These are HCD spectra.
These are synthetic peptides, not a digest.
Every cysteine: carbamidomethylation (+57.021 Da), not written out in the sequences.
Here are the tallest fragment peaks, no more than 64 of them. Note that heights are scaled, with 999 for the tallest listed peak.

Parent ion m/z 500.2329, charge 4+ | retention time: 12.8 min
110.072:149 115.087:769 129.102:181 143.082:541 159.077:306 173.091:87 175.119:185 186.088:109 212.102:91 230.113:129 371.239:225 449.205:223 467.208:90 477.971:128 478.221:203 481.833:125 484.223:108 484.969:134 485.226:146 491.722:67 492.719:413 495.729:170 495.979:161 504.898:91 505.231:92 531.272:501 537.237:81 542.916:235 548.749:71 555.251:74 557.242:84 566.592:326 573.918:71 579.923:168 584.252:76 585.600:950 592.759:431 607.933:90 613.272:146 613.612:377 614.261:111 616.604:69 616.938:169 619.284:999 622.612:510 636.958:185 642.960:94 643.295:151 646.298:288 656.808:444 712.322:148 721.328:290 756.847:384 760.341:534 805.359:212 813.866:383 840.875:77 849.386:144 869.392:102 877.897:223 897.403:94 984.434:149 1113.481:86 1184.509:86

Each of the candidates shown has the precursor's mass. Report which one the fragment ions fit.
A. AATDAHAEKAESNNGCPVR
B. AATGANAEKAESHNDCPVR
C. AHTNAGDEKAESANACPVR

Answer: B (AATGANAEKAESHNDCPVR).

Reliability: 99%
What each peak is: 110.072 imm. H | 115.087 a2 | 143.082 b2 | 159.077 internal TG | 173.091 internal AT | 175.119 y1 | 186.088 internal AN | 212.102 internal ATG-H2O | 230.113 internal ATG | 371.239 y3 | 449.205 y7^2+ | 492.719 y8^2+ | 495.729 precursor-H2O^4+ | 495.979 precursor-NH3^4+ | 504.898 y13^3+ | 505.231 y13^3+ iso1 | 531.272 y4 | 542.916 y14^3+ | 557.242 y9^2+ | 566.592 y15^3+ | 584.252 y10-NH3^2+ | 585.600 y16^3+ | 592.759 y10^2+ | 619.284 y17^3+ | 642.960 y18^3+ | 643.295 y18^3+ iso1 | 646.298 y5 | 656.808 y11^2+ | 712.322 y12-H2O^2+ | 721.328 y12^2+ | 756.847 y13^2+ | 760.341 y6 | 805.359 y14-NH3^2+ | 813.866 y14^2+ | 840.875 y15-NH3^2+ | 849.386 y15^2+ | 869.392 y16-NH3^2+ | 877.897 y16^2+ | 897.403 y7 | 984.434 y8 | 1113.481 y9 | 1184.509 y10